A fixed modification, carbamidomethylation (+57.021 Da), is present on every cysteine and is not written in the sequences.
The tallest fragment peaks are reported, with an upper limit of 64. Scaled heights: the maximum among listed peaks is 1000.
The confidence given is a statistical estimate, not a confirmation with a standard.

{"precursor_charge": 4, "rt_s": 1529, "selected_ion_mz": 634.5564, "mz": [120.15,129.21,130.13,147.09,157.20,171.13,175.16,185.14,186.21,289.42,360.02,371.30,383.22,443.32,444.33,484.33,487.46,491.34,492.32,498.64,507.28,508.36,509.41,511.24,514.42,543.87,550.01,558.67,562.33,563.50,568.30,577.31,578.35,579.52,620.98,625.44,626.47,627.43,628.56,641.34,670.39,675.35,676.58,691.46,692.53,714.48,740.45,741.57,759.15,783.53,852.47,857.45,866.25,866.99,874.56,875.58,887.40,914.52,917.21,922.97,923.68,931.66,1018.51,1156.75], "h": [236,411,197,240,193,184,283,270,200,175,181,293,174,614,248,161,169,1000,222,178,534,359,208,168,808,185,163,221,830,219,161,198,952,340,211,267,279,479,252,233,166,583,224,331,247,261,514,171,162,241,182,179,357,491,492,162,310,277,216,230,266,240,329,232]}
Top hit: GSHTGSNVFMKPASDGTGIIAGGAM(ox)R
Estimated probability: 90%
Close rivals: GSHTGSNVFM(ox)KPASDGTGIIAGGAMR, probability 10%
The peaks do not settle the modification site.
Modifications: oxidation on M25; Molecular formula: C105H171N33O36S2; Explained intensity: 28%; Bonds covered: 11 of 25; Protein match: Small ribosomal subunit protein uS5 (rpsE, P57574); Location: 88-113; Stretches of unproven order: G1-T4, G5-N7, K11-D15, G16-G18, G22-M25
Interpreted peaks for the first candidate: y6 = 578.35 | y5 = 507.28 | b8 = 740.45 | b18(2+) = 866.25 | y6+i = 579.52 | y7 = 691.46 | b10 = 1018.51 | b9 = 887.40 | y1 = 175.16 | Imm-F = 120.15 | b7 = 641.34 | b19(2+) = 922.97 | y1-18 = 157.20 | b18-18(2+) = 857.45 | b4 = 383.22 | b8+i = 741.57 | b15(2+) = 759.15

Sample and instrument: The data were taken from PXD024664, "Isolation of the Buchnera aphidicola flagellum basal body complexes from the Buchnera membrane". The sample material stems from Buchnera aphidicola str. APS (Acyrthosiphon pisum). Experimental condition: strain: APS (symbiont of Acyrthosiphon pisum); material: Buchnera cells isolated from pea aphids; host: Acyrthosiphon pisum line LSR1, 4th instar. Proteins were cut into peptides with trypsin. MS used: Orbitrap Fusion. Fragments were measured at unit resolution, so match them within 0.5 m/z.